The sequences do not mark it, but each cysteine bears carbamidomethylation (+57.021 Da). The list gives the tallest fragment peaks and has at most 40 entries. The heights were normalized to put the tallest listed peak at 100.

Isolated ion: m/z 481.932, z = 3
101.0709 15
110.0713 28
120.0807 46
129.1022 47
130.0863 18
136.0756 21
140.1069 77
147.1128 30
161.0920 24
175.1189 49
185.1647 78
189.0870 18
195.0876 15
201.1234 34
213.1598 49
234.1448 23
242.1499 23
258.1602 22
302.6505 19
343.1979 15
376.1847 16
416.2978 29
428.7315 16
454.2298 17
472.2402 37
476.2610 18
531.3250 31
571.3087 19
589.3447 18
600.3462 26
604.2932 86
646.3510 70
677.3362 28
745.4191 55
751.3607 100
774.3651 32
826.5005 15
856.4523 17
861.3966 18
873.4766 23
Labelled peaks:
y1 175.1189
y3 416.2978
y4 531.3250
y5 646.3510
y6 745.4191
y7 873.4766
b2 242.1499
b3 343.1979
b4 472.2402
b5 571.3087
y7-NH3 856.4523
y7-NH3(2+) 428.7315
b4-H2O 454.2298
precursor-NH3(3+) 476.2610
imm Q 101.0709
Likeliest peptide: K(prop)GTEVQVDDIKR
Certainty: low
Other possibilities: (prop)-KGTEVQVDDIKR - very low
Measured neutral mass: 1442.774 Da

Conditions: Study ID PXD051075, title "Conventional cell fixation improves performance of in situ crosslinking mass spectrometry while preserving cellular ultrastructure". Species listed for the study: Escherichia coli and Homo sapiens. Sample details: strain: A549; material: cells; treatment: 4% formaldehyde fixation; dose: 1 mM labeling reagent; time: 30 min labeling; medium: Ham's F-12K with 10% FBS. Protease for the digest: trypsin. Instrument and fragmentation method: Orbitrap Eclipse, HCD.